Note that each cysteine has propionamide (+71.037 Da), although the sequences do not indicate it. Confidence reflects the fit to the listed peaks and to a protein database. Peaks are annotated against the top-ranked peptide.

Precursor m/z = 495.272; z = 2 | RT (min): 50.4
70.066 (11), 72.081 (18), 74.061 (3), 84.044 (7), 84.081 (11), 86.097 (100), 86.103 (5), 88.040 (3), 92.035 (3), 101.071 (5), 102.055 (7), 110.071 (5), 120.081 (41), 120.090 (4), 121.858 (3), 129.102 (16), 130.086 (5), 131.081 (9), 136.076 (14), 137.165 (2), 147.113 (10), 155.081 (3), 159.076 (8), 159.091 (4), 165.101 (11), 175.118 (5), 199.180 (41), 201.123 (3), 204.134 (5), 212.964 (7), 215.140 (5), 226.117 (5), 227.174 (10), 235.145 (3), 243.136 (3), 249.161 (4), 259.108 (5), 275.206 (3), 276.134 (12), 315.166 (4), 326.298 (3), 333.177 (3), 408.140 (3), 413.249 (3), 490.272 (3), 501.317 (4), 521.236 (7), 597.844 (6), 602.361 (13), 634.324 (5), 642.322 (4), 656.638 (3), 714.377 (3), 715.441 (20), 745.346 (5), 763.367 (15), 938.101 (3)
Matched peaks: y1 +K at 147.11, y2 +G at 204.13, y3 +E at 333.18, y5 +GM at 521.24, y6 +L at 634.32, y7 +E at 763.37, b2 +LI at 227.17, y1-H2O at 129.10, y1-NH3 at 130.09, y3-H2O at 315.17, y7-H2O at 745.35, a2 at 199.18, Imm-E-H2O at 84.04, Imm-K-NH3 at 84.08, Imm-L/I at 86.10, Imm-E at 102.06
Likeliest peptide: LIELGMEGK
Confidence: near certain
Formula: C43H76N10O14S
Share of listed intensity explained: 48%
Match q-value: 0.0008
Taxon: Bos taurus

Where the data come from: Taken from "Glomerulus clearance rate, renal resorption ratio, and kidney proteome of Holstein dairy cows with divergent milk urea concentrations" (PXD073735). Taxon: Bos taurus. The sample: strain: German Holstein; material: kidney cortex and medulla; medium: total mixed ration, 15% crude protein. Proteins were proteolysed with trypsin. The data come from Q Exactive HF.